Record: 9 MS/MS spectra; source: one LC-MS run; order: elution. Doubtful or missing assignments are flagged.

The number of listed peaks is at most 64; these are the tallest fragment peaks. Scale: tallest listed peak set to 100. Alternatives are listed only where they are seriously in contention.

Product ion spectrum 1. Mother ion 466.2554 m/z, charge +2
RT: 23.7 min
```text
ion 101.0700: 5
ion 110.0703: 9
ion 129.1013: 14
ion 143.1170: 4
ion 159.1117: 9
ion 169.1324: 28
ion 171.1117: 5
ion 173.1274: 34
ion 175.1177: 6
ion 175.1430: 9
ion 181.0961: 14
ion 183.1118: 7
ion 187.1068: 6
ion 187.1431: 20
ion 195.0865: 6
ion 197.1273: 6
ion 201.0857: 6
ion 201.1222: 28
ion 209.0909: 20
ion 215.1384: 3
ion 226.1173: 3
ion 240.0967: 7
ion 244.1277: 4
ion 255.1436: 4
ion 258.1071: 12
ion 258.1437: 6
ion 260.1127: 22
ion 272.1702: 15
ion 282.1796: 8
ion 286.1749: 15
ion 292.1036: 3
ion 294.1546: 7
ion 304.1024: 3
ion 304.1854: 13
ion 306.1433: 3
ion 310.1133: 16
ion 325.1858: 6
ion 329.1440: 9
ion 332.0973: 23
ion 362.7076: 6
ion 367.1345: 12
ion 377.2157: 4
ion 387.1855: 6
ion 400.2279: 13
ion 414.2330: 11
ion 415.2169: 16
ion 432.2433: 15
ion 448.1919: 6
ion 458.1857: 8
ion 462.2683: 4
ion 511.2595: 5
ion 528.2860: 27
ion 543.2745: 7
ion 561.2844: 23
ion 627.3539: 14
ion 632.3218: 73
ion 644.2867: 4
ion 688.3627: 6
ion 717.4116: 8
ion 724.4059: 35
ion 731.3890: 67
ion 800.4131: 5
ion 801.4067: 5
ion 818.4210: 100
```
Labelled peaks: y6 at 731.3890, y7 +S at 818.4210, b2 +LS at 201.1222, b5 +NDI at 543.2745, y1-H2O at 129.1013, y2-H2O at 258.1437, y7-H2O at 800.4131, y7-NH3 at 801.4067, b2-H2O at 183.1118, a2 at 173.1274
Proposed sequence: LSNDILEK 30%

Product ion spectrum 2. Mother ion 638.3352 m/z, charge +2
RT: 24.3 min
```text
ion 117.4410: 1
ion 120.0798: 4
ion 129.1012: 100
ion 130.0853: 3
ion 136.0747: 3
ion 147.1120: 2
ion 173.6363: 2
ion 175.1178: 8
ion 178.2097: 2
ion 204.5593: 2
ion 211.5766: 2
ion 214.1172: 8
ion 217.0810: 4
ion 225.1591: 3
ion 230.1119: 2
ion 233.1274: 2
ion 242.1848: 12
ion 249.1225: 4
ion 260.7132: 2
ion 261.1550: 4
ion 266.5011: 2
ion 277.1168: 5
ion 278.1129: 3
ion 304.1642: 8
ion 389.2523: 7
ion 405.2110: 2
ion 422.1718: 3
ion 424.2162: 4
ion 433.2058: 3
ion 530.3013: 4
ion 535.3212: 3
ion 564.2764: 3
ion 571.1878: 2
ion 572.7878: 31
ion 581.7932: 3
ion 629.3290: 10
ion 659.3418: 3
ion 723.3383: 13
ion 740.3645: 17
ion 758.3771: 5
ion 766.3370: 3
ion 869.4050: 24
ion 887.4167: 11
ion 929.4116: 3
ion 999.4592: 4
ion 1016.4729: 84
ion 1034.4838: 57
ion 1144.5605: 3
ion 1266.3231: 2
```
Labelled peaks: no assignments
Proposed sequence: unassigned

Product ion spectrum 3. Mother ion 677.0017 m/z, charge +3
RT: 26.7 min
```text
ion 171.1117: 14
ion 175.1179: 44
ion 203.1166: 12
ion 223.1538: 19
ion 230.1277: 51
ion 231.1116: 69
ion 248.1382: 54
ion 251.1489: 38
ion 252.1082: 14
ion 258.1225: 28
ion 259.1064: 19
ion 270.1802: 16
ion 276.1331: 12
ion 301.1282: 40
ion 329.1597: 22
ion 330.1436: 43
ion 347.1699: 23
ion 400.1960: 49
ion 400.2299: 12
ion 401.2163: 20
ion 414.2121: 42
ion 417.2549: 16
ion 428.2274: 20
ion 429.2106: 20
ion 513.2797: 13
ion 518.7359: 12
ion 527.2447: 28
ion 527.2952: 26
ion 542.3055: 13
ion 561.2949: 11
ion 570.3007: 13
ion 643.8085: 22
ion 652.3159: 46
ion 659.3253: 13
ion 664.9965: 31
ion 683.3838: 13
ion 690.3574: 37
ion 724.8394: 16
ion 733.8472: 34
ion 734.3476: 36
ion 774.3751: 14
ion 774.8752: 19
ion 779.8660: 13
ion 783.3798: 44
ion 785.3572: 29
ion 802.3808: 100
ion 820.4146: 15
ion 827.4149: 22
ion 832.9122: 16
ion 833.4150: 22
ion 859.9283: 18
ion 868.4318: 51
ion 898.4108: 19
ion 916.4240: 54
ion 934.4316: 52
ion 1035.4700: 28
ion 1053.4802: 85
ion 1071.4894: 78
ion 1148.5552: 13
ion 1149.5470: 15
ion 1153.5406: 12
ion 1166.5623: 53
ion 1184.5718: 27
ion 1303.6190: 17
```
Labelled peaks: no assignments
Proposed sequence: unassigned

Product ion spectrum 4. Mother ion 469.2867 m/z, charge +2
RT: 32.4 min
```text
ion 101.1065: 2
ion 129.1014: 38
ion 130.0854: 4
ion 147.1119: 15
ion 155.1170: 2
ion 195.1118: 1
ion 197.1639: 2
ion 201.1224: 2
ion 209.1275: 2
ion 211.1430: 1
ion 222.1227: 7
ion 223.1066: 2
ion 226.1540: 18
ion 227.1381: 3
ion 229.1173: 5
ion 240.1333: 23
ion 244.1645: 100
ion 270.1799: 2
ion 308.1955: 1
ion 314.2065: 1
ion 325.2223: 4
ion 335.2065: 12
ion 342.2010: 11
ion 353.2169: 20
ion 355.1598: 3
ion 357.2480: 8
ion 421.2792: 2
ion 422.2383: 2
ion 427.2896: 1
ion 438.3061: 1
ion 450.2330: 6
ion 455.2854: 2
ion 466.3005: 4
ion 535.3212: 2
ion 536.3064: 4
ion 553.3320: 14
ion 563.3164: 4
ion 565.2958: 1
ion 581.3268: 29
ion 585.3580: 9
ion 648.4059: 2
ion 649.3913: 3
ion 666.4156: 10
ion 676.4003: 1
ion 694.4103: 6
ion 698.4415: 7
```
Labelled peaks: no assignments
Proposed sequence: unknown

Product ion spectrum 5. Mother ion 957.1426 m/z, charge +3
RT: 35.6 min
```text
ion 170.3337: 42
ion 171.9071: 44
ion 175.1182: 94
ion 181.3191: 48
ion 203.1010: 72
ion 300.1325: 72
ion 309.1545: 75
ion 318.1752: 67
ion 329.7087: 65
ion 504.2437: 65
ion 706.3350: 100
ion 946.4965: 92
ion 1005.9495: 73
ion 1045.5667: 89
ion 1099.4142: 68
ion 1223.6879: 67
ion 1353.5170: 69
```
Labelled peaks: y3 +GNK at 318.1752, y5 +AD at 504.2437, y7 +TT at 706.3350, b8 at 946.4965, b9 +V at 1045.5667
Proposed sequence: KFNLSNEIVANGGLNGSYATITTADGNK 60%

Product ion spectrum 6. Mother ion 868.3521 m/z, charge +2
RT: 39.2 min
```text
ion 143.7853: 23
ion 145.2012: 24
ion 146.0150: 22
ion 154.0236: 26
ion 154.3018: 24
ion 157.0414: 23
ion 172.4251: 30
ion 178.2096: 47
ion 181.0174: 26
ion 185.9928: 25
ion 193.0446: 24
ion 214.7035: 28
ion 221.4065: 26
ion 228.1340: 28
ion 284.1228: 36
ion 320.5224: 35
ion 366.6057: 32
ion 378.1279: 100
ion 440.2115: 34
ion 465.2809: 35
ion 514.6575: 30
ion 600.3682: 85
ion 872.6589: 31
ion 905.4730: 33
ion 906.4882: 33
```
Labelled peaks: no assignments
Proposed sequence: unidentified

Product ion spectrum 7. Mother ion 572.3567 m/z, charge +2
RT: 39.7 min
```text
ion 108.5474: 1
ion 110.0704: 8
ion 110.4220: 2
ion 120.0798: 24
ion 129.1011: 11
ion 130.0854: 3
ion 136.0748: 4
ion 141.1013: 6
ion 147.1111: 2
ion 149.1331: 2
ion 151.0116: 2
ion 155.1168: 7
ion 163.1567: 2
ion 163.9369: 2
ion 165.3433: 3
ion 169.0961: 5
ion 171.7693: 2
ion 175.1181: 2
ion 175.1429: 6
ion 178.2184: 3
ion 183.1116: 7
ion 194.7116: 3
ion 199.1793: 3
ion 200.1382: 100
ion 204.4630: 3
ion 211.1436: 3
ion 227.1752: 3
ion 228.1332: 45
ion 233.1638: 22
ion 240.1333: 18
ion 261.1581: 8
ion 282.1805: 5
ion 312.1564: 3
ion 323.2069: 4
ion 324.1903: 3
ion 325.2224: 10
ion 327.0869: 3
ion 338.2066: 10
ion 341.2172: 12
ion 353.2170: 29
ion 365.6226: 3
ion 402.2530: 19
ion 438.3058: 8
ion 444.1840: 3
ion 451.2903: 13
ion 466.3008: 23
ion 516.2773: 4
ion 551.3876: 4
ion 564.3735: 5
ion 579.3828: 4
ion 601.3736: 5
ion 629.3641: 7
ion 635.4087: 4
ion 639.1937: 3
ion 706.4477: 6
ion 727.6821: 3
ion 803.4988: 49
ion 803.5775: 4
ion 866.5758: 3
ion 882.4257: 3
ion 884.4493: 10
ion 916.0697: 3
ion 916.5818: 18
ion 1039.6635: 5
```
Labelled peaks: no assignments
Proposed sequence: none found

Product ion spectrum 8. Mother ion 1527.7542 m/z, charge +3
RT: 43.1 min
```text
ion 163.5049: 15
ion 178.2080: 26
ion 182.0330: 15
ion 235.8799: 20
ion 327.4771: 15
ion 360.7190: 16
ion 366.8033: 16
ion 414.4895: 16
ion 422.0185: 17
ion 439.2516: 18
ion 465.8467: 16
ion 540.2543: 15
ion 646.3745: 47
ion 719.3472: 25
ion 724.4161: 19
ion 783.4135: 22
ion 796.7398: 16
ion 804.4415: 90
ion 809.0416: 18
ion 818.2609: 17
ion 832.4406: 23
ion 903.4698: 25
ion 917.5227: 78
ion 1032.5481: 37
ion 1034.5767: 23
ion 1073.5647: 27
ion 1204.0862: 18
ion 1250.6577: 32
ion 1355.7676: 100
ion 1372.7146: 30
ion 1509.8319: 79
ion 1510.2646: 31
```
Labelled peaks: no assignments
Proposed sequence: not identified

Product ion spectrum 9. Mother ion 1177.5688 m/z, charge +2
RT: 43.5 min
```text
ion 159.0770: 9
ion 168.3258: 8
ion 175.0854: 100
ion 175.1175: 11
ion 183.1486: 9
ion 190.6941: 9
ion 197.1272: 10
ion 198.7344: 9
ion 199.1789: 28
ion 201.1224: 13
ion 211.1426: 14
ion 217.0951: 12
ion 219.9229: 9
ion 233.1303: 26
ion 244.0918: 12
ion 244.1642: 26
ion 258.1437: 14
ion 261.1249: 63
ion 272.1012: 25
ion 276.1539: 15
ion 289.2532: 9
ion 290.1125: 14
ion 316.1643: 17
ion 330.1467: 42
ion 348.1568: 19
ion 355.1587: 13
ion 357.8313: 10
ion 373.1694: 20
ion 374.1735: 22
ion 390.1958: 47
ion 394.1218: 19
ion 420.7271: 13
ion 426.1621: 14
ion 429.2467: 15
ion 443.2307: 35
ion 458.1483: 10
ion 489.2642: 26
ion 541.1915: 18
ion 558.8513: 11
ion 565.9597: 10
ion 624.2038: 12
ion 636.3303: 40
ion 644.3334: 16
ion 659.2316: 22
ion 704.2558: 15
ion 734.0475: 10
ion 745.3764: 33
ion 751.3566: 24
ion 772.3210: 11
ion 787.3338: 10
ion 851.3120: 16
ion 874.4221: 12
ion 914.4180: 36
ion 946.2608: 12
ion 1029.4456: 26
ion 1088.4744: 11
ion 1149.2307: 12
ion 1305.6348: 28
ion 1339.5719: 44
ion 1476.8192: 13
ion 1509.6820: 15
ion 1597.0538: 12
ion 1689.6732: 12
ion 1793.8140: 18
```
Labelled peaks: no assignments
Proposed sequence: unknown

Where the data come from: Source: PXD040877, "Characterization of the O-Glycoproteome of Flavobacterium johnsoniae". Sample: Flavobacterium johnsoniae UW101. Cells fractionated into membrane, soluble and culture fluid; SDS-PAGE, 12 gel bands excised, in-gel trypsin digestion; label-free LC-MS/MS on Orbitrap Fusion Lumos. Sample details: strain: UW101; material: soluble fraction; extract: SDS-PAGE gel bands, trypsin digest. Proteins were digested with trypsin. Spectra were acquired on Orbitrap Fusion Lumos.